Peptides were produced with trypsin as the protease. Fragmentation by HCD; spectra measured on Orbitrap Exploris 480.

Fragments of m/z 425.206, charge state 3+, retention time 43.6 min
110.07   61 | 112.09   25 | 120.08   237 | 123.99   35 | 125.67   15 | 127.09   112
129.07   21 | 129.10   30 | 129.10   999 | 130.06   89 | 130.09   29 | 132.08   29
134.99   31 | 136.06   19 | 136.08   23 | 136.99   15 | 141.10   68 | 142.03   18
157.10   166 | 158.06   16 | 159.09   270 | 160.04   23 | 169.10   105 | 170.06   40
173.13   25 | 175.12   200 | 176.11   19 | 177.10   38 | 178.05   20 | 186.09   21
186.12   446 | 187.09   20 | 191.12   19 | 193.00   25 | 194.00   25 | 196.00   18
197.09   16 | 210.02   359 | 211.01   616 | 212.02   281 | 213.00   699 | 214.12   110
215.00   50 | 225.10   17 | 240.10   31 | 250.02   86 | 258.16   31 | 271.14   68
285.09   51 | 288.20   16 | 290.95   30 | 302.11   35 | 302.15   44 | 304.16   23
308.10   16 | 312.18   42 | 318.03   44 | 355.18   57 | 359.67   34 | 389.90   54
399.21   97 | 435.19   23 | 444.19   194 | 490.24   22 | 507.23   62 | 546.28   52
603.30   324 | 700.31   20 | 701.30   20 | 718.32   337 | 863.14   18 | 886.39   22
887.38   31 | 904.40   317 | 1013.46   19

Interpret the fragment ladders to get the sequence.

Given a precursor m/z of 425.206 and a charge of 3+, the neutral mass equals 1272.596 Da.

Reading from the C-terminal end, the y series starts at water plus a proton (19.018):
y1 175.12: +156.10 = R
y2 312.18: +137.06 = H
y3 399.21: +87.03 = S
y4 546.28: +147.07 = F
y5 603.30: +57.02 = G
y6 718.32: +115.02 = D
y7 904.40: +186.08 = W
Difference between MH+ and the last y ion: 369.20 = an open gap

The b series goes from the N-terminus, and its starting value is a proton (1.007):
b(n) 157.10: +156.09 = a gap, perhaps R, or G + V
b(n) 271.14: +114.04 = N

b 271.14 plus y 904.40 differs from the neutral mass plus two protons by 99.07 = V

Reading, N- to C-terminus: [gap 156.09]NVWDGFSHR (unresolved stretches are given as masses).

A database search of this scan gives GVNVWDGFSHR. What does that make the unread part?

GV weighs 156.090, for the gap of 156.09.
Calculated mass 1272.600 Da; observed 1272.596 Da.

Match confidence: very strong
Fragment matches:
mz,ion
110.07,immonium H
112.09,immonium R-NH3
120.08,immonium F
129.10,a2
157.10,b2
159.09,immonium W
175.12,y1
186.12,internal VN-CO
214.12,internal VN
225.10,internal SH
271.14,b3
302.11,internal WD
302.15,y5++
312.18,y2
359.67,y6++
399.21,y3
444.19,y7-NH3++
546.28,y4
603.30,y5
700.31,y6-H2O
701.30,y6-NH3
718.32,y6
886.39,y7-H2O
887.38,y7-NH3
904.40,y7